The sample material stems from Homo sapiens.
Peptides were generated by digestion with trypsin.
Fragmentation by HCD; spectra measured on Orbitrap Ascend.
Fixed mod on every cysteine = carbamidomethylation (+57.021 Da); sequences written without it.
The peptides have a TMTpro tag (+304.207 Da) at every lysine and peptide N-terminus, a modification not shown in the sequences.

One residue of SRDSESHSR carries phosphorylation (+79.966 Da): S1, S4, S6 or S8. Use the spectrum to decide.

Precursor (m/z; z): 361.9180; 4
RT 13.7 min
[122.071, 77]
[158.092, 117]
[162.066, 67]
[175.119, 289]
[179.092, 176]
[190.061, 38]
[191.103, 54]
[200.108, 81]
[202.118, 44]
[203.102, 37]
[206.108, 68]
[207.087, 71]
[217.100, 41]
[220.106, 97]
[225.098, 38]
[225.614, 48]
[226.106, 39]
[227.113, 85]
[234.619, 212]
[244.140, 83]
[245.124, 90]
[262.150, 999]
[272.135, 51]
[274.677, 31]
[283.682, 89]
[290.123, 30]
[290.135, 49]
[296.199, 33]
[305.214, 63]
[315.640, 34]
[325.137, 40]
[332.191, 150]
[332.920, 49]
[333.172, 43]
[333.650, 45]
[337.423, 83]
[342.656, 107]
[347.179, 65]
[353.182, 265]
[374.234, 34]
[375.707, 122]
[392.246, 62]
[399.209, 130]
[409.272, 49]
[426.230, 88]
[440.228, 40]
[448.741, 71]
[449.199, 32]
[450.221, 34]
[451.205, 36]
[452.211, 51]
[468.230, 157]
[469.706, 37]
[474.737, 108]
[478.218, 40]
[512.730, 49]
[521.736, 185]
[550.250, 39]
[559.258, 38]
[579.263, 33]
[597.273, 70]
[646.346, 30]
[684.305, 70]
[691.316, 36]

Placement on S6 fits b4++ at 375.707 and b5++ at 440.228; placement on S4 does not. Placement on S6 fits y3++ at 200.108, y2+ at 262.150 and y3+ at 399.209; placement on S8 does not. The ions b3++ at 332.191, b4++ at 375.707 and b1+ at 392.246 fit S6 and not S1. site: S6 | peptide: SRDSES(+79.97)HSR.

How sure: 0.99
What each peak is: y1-NH3+ (158.092), y1+ (175.119), y3-H2O++ (191.103), y3++ (200.108), internal-HS-H2O (207.087), internal-HS (225.098), y4-H3PO4++ (234.619), y2-H2O+ (244.140), y2-NH3+ (245.124), y2+ (262.150), internal-RD (272.135), b2++ (274.677), tag ion (305.214), b3++ (332.191), parent-H3PO4++++ (337.423), y6-H3PO4++ (342.656), b4++ (375.707), b1+ (392.246), y3+ (399.209), b5++ (440.228), y4-H3PO4+ (468.230), b6-H3PO4++ (474.737), y8-H3PO4++ (478.218), y5-H3PO4+ (597.273), b3-NH3+ (646.346), y6-H3PO4+ (684.305)